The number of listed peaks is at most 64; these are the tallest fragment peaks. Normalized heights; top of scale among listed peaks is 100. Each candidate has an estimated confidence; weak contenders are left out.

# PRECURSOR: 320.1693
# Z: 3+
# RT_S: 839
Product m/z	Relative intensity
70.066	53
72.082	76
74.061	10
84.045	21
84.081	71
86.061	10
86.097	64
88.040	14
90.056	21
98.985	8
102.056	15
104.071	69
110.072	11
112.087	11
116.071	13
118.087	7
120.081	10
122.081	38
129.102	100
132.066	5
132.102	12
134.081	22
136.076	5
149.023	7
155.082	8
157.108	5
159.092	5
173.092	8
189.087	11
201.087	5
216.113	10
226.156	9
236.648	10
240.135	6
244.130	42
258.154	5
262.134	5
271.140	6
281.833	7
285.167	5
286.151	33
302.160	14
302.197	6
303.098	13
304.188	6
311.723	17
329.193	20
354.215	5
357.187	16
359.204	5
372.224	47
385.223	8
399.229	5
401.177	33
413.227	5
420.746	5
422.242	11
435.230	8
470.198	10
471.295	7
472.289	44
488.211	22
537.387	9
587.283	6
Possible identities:
* REDSVKPGA: near certain, 99%
Modified residues: none
Molecular formula: C39H67N13O15
Bonds covered: 6 of 8
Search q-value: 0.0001
Protein: Heterogeneous nuclear ribonucleoprotein A3 (HNRNPA3, P51991)
Location: 113-121
Species: Homo sapiens
Assignments: imm P (70.066); imm V (72.082); imm E-H2O (84.045); imm K-NH3 (84.081); imm D (88.040); y1 (90.056); imm E (102.056); imm R-NH3 (112.087); y3 (244.130); a2 (258.154); b2 (286.151); y4-H2O (354.215); y4 (372.224); b3 (401.177); b8^2 (435.230); b4-H2O (470.198); y5 (471.295); b4 (488.211); b5 (587.283)

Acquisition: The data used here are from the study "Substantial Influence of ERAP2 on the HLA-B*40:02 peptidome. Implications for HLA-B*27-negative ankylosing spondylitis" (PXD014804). Organism of origin: Homo sapiens. Conditions of this sample: strain: HMy2.C1R transfected with HLA-B*40:02; material: B lymphoblastoid cells; extract: HLA class I-bound peptides (W6/32 immunoaffinity, acid elution). Undigested sample; no protease applied. Tandem mass spectra were obtained on Q Exactive by means of HCD fragmentation.